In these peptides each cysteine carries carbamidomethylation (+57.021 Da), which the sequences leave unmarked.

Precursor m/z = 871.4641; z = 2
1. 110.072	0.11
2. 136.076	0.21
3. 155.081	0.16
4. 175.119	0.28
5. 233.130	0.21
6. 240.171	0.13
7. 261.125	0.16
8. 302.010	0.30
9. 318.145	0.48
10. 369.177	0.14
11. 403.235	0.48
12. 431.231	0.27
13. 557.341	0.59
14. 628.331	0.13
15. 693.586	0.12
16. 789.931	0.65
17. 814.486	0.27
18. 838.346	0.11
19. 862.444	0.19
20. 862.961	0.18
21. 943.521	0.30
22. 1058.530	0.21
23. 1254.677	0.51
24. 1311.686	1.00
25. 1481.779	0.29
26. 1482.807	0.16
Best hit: YPGIGPVDESGIPTAIR
Conf.: almost certain
PTMs: none
Elemental formula: C78H124N20O25
Calculated mass: 1740.9046 Da
Mass error: +5.2 ppm
Cleavages seen: 10 of 16
Source protein: Sorbin and SH3 domain-containing protein 2 (SORBS2, O94875)
Protein's organism: Homo sapiens
Neutral mass: 1740.914 Da
Matched peaks:
136.08,Imm-Y
155.08,internal PG
175.12,y1
233.13,a2
261.13,b2
318.15,b3
369.18,internal GPVD
403.24,a4
431.23,b4
557.34,y5
789.93,y16++
814.49,y8
862.44,parent-H2O++
862.96,parent-NH3++
943.52,y9
1058.53,y10
1254.68,y12
1311.69,y13
1481.78,y15

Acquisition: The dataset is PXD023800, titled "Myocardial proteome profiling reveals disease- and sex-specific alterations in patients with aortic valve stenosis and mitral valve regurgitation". The sample comes from Homo sapiens. Digestion was done with trypsin. Fragmentation by HCD.